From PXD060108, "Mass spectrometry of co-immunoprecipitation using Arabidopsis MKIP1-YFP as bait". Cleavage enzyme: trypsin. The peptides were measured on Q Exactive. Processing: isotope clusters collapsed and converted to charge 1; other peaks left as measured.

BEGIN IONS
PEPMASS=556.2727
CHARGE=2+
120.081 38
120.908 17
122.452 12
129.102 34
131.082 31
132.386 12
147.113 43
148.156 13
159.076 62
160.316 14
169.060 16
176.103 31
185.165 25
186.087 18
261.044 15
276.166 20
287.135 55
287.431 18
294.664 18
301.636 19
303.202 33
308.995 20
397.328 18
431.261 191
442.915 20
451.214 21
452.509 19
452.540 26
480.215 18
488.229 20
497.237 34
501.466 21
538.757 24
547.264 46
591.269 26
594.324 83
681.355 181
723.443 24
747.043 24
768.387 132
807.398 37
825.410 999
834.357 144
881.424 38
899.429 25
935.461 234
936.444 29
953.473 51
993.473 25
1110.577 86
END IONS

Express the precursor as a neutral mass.
Neutral mass: 1110.531 Da; formula: (m/z − 1.00728) × 2.

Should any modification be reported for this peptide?
No, none to report.

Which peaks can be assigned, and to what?
| m/z | ion |
|---|---|
| 147.11 | y1 |
| 303.20 | y3 |
| 431.26 | y5 |
| 594.32 | y6 |
| 681.36 | y7 |
| 768.39 | y8 |
| 825.41 | y9 |
| 953.47 | y10 |
| 159.08 | b2 |
| 287.14 | b3 |
| 129.10 | y1-H2O |
| 807.40 | y9-H2O |
| 935.46 | y10-H2O |
| 936.44 | y10-NH3 |
| 497.24 | y11-NH3 2+ |
| 131.08 | a2 |
| 547.26 | parent-H2O 2+ |
| 186.09 | internal GQ |

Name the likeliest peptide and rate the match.
TGQGSSYGAGVK
P(correct): 99%
Lower-ranked matches: none close

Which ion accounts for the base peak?
m/z 825.410 = y9; the last 9 residues (GSSYGAGVK), charge 1+.

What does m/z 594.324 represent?
The ion y6 accounts for m/z 594.324: the last 6 residues (YGAGVK), charge 1+.

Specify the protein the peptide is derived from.
Protein TOC75-3, chloroplastic (TOC75-3, Q9STE8), residues 780 to 791; number of other genes with the same peptide: 4.

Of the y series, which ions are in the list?
y1, y3, y5, y6, y7, y8, y9 and y10.